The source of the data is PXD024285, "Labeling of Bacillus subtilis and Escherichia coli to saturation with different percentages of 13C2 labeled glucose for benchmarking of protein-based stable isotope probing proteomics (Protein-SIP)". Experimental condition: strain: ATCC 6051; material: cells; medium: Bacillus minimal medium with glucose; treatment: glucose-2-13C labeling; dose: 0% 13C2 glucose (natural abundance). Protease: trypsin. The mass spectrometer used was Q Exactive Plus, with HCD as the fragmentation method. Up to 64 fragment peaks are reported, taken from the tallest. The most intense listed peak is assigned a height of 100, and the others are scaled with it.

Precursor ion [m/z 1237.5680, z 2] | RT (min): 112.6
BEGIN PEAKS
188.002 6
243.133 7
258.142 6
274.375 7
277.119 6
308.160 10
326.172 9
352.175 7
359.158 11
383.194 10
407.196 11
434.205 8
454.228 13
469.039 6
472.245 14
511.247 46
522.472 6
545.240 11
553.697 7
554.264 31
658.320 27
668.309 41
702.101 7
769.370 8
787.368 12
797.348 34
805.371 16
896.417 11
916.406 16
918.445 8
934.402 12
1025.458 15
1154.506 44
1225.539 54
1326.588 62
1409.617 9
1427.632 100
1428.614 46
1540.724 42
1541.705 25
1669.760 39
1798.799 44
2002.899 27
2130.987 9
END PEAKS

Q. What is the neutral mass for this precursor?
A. 2473.121 Da. Working: subtract the proton mass 1.00728 from the m/z, then multiply by 2.

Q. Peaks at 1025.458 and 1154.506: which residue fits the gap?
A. The gap is 129.048, which matches glutamate (E), residue mass 129.043.

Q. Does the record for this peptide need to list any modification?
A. Negative.

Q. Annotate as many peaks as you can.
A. 407.196 (y3 +MEK), 554.264 (y4 +F), 668.309 (y5 +N), 797.348 (y6 +E), 896.417 (y7 +V), 1025.458 (y8 +E), 1154.506 (y9 +E), 1225.539 (y10 +A), 1326.588 (y11 +T), 1427.632 (y12 +T), 1540.724 (y13 +L), 1669.760 (y14 +E), 1798.799 (y15 +E), 2002.899 (y17 +GF), 243.133 (b2 +EL), 472.245 (b5 +TGA), 805.371 (b8 +GFE), 934.402 (b9 +E), 258.142 (y2-H2O), 1409.617 (y12-H2O), 326.172 (b3-H2O), 383.194 (b4-H2O), 454.228 (b5-H2O), 511.247 (b6-H2O), 658.320 (b7-H2O), 787.368 (b8-H2O), 916.406 (b9-H2O), 277.119 (int FE)

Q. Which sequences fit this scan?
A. ELTGAGFEELTTAEEVENFMEK (99%)

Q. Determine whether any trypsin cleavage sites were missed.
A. None present.

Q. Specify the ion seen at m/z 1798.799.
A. m/z 1798.799 corresponds to y15, i.e. the last 15 residues (EELTTAEEVENFMEK), charge 1+.

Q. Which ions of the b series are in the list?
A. b2, b5, b8 and b9.

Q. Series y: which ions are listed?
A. y3, y4, y5, y6, y7, y8, y9, y10, y11, y12, y13, y14, y15 and y17.